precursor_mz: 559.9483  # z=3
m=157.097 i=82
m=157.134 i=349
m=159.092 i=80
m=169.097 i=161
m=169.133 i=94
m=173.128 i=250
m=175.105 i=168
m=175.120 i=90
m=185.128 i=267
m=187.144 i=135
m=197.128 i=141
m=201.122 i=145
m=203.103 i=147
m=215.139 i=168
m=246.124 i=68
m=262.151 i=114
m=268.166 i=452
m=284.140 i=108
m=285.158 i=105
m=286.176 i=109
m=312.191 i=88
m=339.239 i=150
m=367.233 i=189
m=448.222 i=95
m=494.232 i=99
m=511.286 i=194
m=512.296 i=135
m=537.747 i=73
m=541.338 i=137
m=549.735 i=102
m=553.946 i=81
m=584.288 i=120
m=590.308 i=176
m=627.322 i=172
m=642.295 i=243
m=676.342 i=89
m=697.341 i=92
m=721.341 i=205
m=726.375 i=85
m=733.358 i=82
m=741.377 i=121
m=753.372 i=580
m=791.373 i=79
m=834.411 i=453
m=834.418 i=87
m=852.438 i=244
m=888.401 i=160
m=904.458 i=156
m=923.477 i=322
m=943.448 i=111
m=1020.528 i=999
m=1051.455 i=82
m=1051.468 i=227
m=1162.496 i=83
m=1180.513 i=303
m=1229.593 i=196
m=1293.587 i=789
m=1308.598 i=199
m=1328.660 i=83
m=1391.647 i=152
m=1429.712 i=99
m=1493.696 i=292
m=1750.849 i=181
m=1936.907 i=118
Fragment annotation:
y1 175.120
y4 448.222
y6 642.295
y7 741.377
y8 888.401
y9 1051.468
y10 1180.513
y11 1293.587
y13 1493.696
b2 185.128
b3 286.176
y5-H2O++ 284.140
y10-H2O 1162.496
y11-CH4SO 1229.593
y12-CH4SO 1328.660
y13-CH4SO 1429.712
b3-H2O 268.166
b4-H2O 367.233
a2 157.134
prec-H2O+++ 553.946
Suggested sequence: ALTVLEYM(ox)VGHGSER
ID confidence: 99%
Modifications: oxidation on M8; Chemical formula: C72H116N20O24S; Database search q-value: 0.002; Observed mass: 1676.823 Da; Residues the ladder does not order: A1-L2, G10-H11, G12-E14

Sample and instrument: The biological material was derived from Arabidopsis thaliana. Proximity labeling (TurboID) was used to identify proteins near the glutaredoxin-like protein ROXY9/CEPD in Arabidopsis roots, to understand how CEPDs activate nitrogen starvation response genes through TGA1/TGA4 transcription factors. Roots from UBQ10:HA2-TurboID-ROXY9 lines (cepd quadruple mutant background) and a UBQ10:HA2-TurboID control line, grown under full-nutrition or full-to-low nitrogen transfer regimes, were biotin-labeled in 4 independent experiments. The sample: strain: Col-0; material: root; treatment: biotin 150 µM, 1 h; extract: streptavidin pull-down of biotinylated proteins. The digest was prepared with trypsin. The instrument was Q Exactive HF. Where isotope peaks gave a fragment's charge, it was converted to its singly charged m/z.